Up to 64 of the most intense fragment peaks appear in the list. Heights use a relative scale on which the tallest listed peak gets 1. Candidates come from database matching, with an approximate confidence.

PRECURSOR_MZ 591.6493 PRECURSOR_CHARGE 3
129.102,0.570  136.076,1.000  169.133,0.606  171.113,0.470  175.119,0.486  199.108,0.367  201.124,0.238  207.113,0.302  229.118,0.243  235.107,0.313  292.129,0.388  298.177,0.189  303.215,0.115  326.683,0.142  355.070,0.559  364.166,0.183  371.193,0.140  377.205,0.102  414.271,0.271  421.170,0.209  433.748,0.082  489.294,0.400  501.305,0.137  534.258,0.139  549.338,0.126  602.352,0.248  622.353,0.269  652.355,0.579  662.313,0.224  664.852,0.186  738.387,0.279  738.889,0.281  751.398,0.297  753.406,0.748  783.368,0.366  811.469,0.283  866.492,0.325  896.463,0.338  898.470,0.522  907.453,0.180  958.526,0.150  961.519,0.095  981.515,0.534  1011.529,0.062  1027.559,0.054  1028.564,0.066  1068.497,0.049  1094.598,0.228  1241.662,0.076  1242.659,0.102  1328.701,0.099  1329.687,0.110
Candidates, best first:
  TPVFSFLDLTYWKR (confidence 0.99)
Calculated monoisotopic mass: 1771.9297 Da; Error: -2.1 ppm; Bond coverage: 12 of 13; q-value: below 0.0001; Organism: Mus musculus; Measured neutral mass: 1771.926 Da
Ion assignments: 136.076 [imm Y], 171.113 [a2], 175.119 [y1], 199.108 [b2], 201.124 [internal-LD-CO], 207.113 [internal-FS-CO], 229.118 [internal-LD], 235.107 [internal-FS], 298.177 [b3], 303.215 [y2], 326.683 [y4(2+)], 377.205 [y5(2+)], 433.748 [y6(2+)], 489.294 [y3], 652.355 [y4], 664.852 [y10(2+)], 738.387 [y11(2+)], 738.889 [y11(2+) M+1], 753.406 [y5], 866.492 [y6], 907.453 [b8], 981.515 [y7], 1094.598 [y8], 1241.662 [y9], 1242.659 [y9 M+1], 1328.701 [y10]

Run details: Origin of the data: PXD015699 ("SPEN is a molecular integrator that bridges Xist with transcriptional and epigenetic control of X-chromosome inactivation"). The sample originates from Mus musculus. Conditions of this sample: material: nuclear extract; extract: GFP-trap immunoprecipitate. Peptides were generated by digestion with trypsin. The measurements used Q Exactive HF-X as the mass spectrometer and HCD for fragmentation.